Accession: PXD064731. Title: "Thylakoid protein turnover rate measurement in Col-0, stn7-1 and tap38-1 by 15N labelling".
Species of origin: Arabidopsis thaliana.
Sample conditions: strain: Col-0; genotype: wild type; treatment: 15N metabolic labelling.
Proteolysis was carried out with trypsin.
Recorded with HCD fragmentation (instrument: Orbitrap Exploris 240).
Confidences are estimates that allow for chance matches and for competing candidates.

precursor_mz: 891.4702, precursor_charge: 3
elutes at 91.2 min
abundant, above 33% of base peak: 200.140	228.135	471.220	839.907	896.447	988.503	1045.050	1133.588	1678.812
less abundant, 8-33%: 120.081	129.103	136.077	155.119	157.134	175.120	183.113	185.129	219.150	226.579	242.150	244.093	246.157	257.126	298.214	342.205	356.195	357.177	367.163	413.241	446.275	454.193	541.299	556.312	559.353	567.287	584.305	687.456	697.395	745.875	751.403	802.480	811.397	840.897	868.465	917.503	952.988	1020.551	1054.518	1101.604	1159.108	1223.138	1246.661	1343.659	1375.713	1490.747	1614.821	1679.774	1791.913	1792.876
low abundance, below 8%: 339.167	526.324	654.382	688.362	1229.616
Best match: NLQDIIAILGMDELSEDDKLTVAR
Match confidence: 0.99
Elemental formula: C114H194N30O41S | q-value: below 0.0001 | Precursor neutral mass: 2671.389 Da | Order taken from the database: N1-L2, S15-E16, T21-V22
Assignments: {"a2+": 200.140, "y16++": 896.447, "y10+": 1133.588, "y15++": 839.907, "y18++": 988.503, "b2+": 228.135, "b4+": 471.220, "y19++": 1045.050, "y15+": 1678.812, "LQD internal": 357.177, "b3+": 356.195, "y17++": 952.988, "y1+": 175.120, "IIA internal": 298.214, "y11+": 1246.661, "QD internal": 244.093, "DIIA internal": 413.241, "b5+": 584.305, "y16+": 1791.913, "y4+": 446.275, "y13+": 1490.747, "y10++": 567.287, "IA internal": 185.129, "y6+": 687.456, "b4-NH3+": 454.193, "y2+": 246.157, "y21++": 1159.108, "y8+": 917.503, "IA-CO internal": 157.134, "DII internal": 342.205, "y22++": 1223.138, "y20++": 1101.604, "y14++": 811.397, "b7-NH3+": 751.403, "y7+": 802.480, "a5+": 556.312, "y5+": 559.353, "y12+": 1375.713, "y13++": 745.875, "LQ internal": 242.150, "b6+": 697.395, "b3-NH3+": 339.167, "y12++": 688.362}